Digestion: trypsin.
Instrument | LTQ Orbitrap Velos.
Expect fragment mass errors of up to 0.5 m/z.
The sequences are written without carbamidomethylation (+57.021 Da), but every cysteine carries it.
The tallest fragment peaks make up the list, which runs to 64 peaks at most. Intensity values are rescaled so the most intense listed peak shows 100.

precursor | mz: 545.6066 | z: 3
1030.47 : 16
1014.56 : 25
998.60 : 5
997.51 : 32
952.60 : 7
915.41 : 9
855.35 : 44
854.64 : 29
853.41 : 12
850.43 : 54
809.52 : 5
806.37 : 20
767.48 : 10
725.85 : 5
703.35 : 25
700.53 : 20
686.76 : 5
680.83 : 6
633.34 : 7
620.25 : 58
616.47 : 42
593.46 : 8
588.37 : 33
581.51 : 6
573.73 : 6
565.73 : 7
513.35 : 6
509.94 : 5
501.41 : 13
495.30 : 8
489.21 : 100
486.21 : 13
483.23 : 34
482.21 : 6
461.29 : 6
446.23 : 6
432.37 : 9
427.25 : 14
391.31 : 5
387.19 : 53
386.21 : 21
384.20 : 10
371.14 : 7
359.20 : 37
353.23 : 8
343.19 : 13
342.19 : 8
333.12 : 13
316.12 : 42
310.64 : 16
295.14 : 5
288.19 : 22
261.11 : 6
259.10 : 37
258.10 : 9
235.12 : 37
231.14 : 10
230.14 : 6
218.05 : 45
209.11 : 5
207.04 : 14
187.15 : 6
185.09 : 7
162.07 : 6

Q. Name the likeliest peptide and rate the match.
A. QFGAPHFFDVGVDAK
Confidence in the match: high

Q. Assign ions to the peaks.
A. 218.05 (y2), 258.10 (b2-H2O), 259.10 (b2-NH3), 316.12 (b3-NH3 or y3-NH3), 333.12 (b3 or y3), 343.19 (y7-H2O++), 384.20 (b7-H2O++), 386.21 (b4-H2O), 387.19 (b4-NH3), 432.37 (y4), 483.23 (b5-H2O), 489.21 (y5), 573.73 (b10++), 588.37 (y6), 593.46 (b11-H2O++), 616.47 (y11++), 620.25 (b6-H2O), 680.83 (y13++), 700.53 (b13-H2O++), 703.35 (y7), 850.43 (y8), 915.41 (b8-NH3), 997.51 (y9), 998.60 (y9 isotope), 1030.47 (b9-NH3)